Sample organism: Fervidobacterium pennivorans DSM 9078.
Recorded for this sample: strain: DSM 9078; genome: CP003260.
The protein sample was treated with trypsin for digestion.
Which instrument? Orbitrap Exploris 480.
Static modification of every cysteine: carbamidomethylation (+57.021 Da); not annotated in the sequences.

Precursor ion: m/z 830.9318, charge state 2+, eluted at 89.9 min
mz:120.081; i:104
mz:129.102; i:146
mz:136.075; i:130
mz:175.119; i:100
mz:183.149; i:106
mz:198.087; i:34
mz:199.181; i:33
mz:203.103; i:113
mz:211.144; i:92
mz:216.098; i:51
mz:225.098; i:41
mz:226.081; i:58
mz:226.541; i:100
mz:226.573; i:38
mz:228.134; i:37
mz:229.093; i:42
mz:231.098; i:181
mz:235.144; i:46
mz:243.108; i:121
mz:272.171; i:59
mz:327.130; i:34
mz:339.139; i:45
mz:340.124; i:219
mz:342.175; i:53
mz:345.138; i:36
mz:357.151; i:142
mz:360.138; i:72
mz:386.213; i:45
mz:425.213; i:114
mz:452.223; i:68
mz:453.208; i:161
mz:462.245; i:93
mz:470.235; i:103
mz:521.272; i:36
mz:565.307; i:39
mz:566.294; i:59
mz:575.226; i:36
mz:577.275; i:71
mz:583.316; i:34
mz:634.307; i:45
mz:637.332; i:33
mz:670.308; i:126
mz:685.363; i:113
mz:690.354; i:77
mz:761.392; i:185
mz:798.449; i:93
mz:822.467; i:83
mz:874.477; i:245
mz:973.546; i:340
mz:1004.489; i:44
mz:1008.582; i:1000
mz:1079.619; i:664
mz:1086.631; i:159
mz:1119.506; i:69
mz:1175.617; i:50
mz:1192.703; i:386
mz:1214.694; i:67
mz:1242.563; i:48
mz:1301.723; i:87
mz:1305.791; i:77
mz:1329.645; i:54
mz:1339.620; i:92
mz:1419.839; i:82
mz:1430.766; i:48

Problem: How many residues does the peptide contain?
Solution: 14 residues long.

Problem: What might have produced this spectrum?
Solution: TEESQIVLAIDWTR
Reliability: 99%

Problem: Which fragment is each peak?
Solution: 175.119 (y(1)), 203.103 (a(2)), 231.098 (b(2)), 327.130 (internal ESQ-H2O), 345.138 (internal ESQ), 360.138 (b(3)), 462.245 (y(3)), 575.226 (b(5)), 577.275 (y(4)), 670.308 (b(6)-H2O), 690.354 (y(5)), 761.392 (y(6)), 874.477 (y(7)), 973.546 (y(8)), 1086.631 (y(9)), 1214.694 (y(10)), 1301.723 (y(11)), 1430.766 (y(12))

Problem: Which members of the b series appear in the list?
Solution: b2, b3 and b5.

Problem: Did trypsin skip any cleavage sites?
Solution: The peptide contains none.

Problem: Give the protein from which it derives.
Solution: DUF4382 domain-containing protein (Ferpe_0803, H9UBM6), residues 169 to 182.